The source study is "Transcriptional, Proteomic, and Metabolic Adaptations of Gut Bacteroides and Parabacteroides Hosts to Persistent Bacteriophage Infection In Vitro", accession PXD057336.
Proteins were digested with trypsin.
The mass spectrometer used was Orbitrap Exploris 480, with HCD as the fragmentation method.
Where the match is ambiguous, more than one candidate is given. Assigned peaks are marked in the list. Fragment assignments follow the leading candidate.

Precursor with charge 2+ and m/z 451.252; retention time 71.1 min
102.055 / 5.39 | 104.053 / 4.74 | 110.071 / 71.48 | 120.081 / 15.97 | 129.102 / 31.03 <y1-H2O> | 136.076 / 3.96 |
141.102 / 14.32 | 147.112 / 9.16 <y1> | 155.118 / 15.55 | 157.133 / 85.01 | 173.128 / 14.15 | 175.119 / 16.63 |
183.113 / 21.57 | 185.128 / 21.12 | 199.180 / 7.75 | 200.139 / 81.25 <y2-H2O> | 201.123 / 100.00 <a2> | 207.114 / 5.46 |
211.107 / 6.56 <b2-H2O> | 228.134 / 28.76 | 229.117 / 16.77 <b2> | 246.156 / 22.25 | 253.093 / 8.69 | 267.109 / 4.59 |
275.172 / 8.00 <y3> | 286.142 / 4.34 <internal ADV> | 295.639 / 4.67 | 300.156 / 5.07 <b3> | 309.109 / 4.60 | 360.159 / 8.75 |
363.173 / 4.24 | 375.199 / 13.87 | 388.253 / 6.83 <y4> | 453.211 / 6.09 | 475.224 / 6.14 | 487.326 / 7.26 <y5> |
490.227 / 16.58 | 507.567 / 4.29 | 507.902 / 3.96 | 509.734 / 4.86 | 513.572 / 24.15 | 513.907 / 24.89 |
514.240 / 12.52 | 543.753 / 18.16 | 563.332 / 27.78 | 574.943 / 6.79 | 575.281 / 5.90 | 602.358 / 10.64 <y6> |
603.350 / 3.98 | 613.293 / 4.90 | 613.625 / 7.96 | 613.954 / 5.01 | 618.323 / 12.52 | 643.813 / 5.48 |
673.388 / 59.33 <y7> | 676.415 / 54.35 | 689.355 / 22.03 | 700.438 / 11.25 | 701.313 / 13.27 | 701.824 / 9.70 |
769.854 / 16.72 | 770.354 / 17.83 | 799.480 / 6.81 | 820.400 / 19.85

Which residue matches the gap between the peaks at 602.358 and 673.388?
The gap equals 71.030 and corresponds to alanine (A), which has a residue mass of 71.037.

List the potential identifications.
DIADVLGAK, probability 99%
Likely interfering peptide: ALNLDAIHDTVHEMAKDEAR (5+, m/z 450.63): 175.119 = y1, 185.128 = b2, 246.156 = y2, 375.199 = y3, 490.227 = y4, 618.323 = y5, 689.355 = y6, 820.400 = y7